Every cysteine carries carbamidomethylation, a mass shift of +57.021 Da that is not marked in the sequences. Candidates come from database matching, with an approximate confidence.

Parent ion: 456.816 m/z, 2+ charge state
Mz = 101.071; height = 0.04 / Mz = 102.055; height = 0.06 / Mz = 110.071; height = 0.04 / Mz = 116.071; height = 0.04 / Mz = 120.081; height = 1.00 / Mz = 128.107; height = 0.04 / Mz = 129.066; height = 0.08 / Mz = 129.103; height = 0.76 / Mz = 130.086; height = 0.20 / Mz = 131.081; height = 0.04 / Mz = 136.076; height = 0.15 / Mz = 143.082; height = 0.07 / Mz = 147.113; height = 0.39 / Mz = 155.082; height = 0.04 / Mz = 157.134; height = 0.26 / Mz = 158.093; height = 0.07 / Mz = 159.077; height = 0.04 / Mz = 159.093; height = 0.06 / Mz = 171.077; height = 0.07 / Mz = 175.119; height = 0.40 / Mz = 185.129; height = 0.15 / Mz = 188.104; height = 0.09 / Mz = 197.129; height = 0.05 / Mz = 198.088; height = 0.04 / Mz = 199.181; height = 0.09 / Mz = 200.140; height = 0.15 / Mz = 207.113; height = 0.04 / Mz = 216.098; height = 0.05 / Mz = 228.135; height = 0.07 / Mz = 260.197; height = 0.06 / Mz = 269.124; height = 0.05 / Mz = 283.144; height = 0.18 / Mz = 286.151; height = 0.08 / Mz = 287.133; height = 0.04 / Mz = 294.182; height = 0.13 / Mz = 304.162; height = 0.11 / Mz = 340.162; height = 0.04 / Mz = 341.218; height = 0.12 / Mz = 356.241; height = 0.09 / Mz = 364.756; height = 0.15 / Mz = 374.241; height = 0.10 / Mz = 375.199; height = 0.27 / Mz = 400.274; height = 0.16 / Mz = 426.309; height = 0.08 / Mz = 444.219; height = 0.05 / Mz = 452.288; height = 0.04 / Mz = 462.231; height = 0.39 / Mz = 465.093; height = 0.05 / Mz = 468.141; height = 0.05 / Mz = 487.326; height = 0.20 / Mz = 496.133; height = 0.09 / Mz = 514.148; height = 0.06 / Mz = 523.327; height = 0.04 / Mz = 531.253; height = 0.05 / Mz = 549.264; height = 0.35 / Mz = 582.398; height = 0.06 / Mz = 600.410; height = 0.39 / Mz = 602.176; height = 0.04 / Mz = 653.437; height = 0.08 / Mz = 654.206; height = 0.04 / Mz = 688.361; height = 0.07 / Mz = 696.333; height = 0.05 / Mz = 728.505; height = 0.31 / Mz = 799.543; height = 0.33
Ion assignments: 129.103 = y1-H2O, 130.086 = y1-NH3, 147.113 = y1, 157.134 = a2, 185.129 = b2, 260.197 = y2, 341.218 = internal-LLN, 356.241 = y6-NH3²⁺, 364.756 = y6²⁺, 374.241 = y3, 400.274 = y7²⁺, 426.309 = b4, 487.326 = y4, 600.410 = y5, 653.437 = b6, 728.505 = y6, 799.543 = y7
Peptide candidates:
* IAKLLNIK	0.99
Mods: none
Chemical formula: C43H81N11O10
Theoretical neutral mass: 911.6168 Da
Matched intensity: 43%
Bond coverage: 7 of 7
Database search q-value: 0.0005
Precursor neutral mass: 911.617 Da

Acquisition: Sampled organism(s): Bombyx mori. Recorded for this sample: material: whole animal; time: egg, freshly laid (white); stage: egg. The enzyme used for digestion was trypsin. The peptide ions were fragmented by HCD; the mass spectrometer was Orbitrap Exploris 480.